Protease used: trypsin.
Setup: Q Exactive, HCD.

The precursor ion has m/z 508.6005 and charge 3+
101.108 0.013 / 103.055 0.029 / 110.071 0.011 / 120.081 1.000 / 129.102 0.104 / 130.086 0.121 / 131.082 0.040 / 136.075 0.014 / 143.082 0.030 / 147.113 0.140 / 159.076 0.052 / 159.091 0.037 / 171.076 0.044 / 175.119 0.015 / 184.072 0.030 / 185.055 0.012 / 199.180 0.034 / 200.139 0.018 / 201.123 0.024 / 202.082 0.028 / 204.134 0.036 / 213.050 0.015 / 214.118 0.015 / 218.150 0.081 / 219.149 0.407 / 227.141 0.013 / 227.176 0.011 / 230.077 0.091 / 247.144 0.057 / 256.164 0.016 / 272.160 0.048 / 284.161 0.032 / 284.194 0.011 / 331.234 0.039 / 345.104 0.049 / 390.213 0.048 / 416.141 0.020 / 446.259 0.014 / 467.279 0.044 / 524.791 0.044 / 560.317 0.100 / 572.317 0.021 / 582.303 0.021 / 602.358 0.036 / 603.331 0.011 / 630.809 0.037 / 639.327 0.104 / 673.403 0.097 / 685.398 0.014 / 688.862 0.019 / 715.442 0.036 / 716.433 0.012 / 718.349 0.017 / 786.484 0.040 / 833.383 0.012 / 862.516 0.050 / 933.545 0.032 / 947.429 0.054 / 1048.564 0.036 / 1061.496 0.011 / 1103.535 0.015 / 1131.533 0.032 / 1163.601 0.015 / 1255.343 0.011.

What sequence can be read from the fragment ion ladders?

Precursor at m/z 508.6005 and 3+, hence neutral mass 1522.780 Da.

y series read C-terminus first; origin at water plus a proton (19.018):
y1 147.113: +128.095 = K
y2 218.150: +71.037 = A
y3 331.234: +113.084 = L/I
y4 446.259: +115.025 = D
y5 602.358: +156.099 = R
y6 715.442: +113.084 = L/I
y7 862.516: +147.074 = F
y8 933.545: +71.029 = A
y9 1048.564: +115.019 = D
y10 1163.601: +115.037 = D
Intact peptide (MH+) less the final y ion: 360.19 = a stretch that the mass alone does not identify

Result: [360.19 Da]DDAFLRDLAK, incomplete where a mass is shown. Leu and Ile weigh the same, so both are written L.

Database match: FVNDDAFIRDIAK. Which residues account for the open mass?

Gap 360.19 -> FVN (360.180)
Whole peptide: calculated 1522.778 Da, measured 1522.780.

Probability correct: 99%
Ions assigned:
  101.11 imm(K)
  120.08 imm(F)
  129.10 y1-H2O
  130.09 y1-NH3
  147.11 y1
  200.14 y2-H2O
  201.12 y2-NH3
  202.08 internal ND-CO
  214.12 internal VN
  218.15 y2
  219.15 a2
  230.08 internal ND
  247.14 b2
  331.23 y3
  345.10 internal NDD
  416.14 internal NDDA
  446.26 y4
  467.28 y8++
  524.79 y9++
  582.30 y10++
  602.36 y5
  630.81 y11-NH3++
  639.33 y11++
  688.86 y12++
  715.44 y6
  862.52 y7
  933.55 y8
  1048.56 y9
  1061.50 b9-NH3
  1163.60 y10